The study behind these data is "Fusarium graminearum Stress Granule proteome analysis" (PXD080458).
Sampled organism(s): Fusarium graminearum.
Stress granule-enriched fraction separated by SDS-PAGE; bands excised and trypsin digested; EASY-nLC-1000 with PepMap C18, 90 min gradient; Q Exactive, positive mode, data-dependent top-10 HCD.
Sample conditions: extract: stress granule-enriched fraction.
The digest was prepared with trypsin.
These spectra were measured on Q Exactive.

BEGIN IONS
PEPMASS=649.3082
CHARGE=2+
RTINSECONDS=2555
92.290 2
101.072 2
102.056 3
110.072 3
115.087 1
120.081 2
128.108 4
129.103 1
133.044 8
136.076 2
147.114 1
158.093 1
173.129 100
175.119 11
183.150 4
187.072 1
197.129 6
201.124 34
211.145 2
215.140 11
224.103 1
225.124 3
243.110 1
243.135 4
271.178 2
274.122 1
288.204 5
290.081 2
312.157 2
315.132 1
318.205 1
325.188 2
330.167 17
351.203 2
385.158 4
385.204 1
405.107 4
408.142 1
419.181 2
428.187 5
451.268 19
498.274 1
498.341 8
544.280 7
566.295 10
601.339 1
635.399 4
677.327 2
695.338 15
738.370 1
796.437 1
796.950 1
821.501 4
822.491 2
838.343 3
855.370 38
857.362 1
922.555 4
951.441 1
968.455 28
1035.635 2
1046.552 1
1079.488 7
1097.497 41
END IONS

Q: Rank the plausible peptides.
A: SIELC[+57.0215]EDYLR (high)

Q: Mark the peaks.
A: 173.129 is a2; 1097.497 is y8; 855.370 is y6; 201.124 is b2; 968.455 is y7; 451.268 is y3; 330.167 is b3; 695.338 is y5; 175.119 is y1; 215.140 is internal-IE-CO; 566.295 is y4; 133.044 is imm. C(cam); 1079.488 is y8-H2O; 428.187 is y6^2; 288.204 is y2; 405.107 is internal-C[+57.0215]ED; 243.135 is internal-IE; 102.056 is imm. E; 838.343 is y6-NH3; 225.124 is internal-IE-H2O; 271.178 is y2-NH3; 290.081 is internal-C[+57.0215]E; 677.327 is y5-H2O; 136.076 is imm. Y; 419.181 is y6-H2O^2; 312.157 is b3-H2O; 158.093 is y1-NH3; 274.122 is internal-LC[+57.0215]; 408.142 is internal-EDY

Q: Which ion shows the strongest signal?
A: The signal at m/z 173.129 is annotated a2: the first 2 residues (SI), charge 1+, minus CO.

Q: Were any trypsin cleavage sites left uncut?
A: It has none.

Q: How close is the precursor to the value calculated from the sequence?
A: A theoretical m/z of 649.3083 puts the error at -0.1 ppm.